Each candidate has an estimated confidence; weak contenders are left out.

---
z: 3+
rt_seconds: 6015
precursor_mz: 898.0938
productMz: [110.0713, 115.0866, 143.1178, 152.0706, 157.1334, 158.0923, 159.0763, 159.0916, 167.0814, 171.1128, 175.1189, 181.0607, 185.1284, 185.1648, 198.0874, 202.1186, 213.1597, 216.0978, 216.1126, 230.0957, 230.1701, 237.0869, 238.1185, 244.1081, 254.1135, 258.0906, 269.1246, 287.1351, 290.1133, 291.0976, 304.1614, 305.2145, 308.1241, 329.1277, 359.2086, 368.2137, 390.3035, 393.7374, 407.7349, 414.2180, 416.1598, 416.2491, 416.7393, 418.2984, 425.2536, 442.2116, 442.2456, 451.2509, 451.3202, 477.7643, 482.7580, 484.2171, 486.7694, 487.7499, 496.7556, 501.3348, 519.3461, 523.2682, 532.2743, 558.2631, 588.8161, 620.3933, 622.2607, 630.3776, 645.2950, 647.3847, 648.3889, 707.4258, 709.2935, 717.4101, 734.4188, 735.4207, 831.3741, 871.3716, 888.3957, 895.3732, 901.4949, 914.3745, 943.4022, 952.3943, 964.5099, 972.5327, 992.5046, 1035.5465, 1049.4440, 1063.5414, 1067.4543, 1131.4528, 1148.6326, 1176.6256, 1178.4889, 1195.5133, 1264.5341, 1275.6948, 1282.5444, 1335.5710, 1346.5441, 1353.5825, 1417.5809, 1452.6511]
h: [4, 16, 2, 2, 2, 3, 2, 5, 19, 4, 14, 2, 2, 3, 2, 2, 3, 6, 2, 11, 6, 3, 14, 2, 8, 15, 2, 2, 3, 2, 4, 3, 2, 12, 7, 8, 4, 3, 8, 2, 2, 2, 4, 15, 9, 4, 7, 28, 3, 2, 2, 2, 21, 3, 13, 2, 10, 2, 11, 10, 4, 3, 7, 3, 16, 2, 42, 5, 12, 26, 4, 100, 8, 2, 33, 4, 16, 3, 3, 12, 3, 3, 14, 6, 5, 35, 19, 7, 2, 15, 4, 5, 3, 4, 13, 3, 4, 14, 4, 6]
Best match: not identified

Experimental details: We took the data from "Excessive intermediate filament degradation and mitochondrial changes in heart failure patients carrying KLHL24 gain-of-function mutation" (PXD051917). Source species: Homo sapiens. Peptides were generated by digestion with trypsin. Spectra from Orbitrap Exploris 480, fragmentation method HCD.